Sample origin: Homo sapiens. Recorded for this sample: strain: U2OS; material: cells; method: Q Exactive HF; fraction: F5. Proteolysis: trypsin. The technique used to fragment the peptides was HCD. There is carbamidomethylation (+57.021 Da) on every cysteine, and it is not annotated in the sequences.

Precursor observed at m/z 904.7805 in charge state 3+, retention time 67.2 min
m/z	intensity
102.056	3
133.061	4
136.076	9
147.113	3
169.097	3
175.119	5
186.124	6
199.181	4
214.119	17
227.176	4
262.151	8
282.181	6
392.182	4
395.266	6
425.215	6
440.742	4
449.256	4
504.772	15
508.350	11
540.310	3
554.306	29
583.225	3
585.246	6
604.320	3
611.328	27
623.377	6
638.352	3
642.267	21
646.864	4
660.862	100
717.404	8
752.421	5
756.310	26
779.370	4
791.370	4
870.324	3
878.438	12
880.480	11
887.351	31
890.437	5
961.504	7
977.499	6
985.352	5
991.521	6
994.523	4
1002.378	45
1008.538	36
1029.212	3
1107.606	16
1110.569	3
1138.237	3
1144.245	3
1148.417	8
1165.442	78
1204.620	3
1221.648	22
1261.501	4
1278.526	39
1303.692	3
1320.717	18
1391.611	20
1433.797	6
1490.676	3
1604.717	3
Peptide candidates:
#1 LPALLDEQQVNVLLYDMNGCYSR isolated at M+1 | 90%
Molecular formula: C118H187N31O38S2; Calculated mass: 2710.3095 Da; Share of listed intensity explained: 66%; Protein: DNA-binding protein inhibitor ID-1 (ID1, P41134); Location: 53-75; Taxon: Homo sapiens
Identified fragments:
102.056	3	Imm-E
133.061	4	unknown
136.076	9	Imm-Y
147.113	3	unknown
169.097	3	PA internal
175.119	5	y1
186.124	6	VN-CO internal
199.181	4	LL-CO internal
214.119	17	VN internal
227.176	4	LL internal
262.151	8	y2
282.181	6	b3
392.182	4	LYD internal
395.266	6	b4
425.215	6	y3
440.742	4	unknown
449.256	4	unknown
504.772	15	unknown
508.350	11	b5
540.310	3	unknown
554.306	29	unknown
583.225	3	y9^2+
585.246	6	y4
604.320	3	unknown
611.328	27	unknown
623.377	6	b6
638.352	3	unknown
642.267	21	y5
646.864	4	unknown
660.862	100	unknown
717.404	8	unknown
752.421	5	b7
756.310	26	y6
779.370	4	unknown
791.370	4	unknown
870.324	3	y7-NH3
878.438	12	unknown
880.480	11	b8
887.351	31	y7
890.437	5	unknown
961.504	7	unknown
977.499	6	unknown
985.352	5	y8-NH3
991.521	6	unknown
994.523	4	unknown
1002.378	45	y8
1008.538	36	b9
1029.212	3	unknown
1107.606	16	b10
1110.569	3	unknown
1138.237	3	unknown
1144.245	3	unknown
1148.417	8	y9-NH3
1165.442	78	y9
1204.620	3	b11-NH3
1221.648	22	b11
1261.501	4	y10-NH3
1278.526	39	y10
1303.692	3	b12-NH3
1320.717	18	b12
1391.611	20	y11
1433.797	6	b13
1490.676	3	y12
1604.717	3	y13